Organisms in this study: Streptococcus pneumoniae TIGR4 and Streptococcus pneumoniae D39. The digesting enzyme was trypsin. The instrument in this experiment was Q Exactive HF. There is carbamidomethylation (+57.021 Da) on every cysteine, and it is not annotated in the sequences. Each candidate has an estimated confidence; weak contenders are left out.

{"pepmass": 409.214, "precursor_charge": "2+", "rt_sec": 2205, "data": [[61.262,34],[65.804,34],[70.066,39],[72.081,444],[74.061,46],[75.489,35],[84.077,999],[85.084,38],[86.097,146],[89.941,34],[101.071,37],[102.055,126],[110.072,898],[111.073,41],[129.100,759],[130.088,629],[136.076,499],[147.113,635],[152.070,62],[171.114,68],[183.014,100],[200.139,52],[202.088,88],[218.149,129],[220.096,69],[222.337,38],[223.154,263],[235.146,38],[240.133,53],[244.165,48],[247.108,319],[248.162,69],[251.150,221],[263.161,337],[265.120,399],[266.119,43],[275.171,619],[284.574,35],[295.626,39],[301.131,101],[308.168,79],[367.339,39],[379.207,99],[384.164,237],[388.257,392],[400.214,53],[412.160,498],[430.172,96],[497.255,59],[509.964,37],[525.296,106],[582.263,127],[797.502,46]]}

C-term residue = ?
That is lysine (K).

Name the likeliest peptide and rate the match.
EYHIGAK
Match confidence: 99%

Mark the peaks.
immonium L/I	86.10
a(1)+	102.06
immonium H	110.07
y(1)-NH3+	130.09
immonium Y	136.08
y(1)+	147.11
int. IG	171.11
y(2)-H2O+	200.14
y(2)+	218.15
int. HI-CO	223.15
int. HI	251.15
y(5)++	263.16
a(2)+	265.12
y(3)+	275.17
int. YH	301.13
int. HIGA	379.21
y(4)+	388.26
b(3)-H2O+	412.16
b(3)+	430.17
b(5)-H2O+	582.26

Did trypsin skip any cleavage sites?
The peptide contains none.

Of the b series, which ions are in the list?
b3.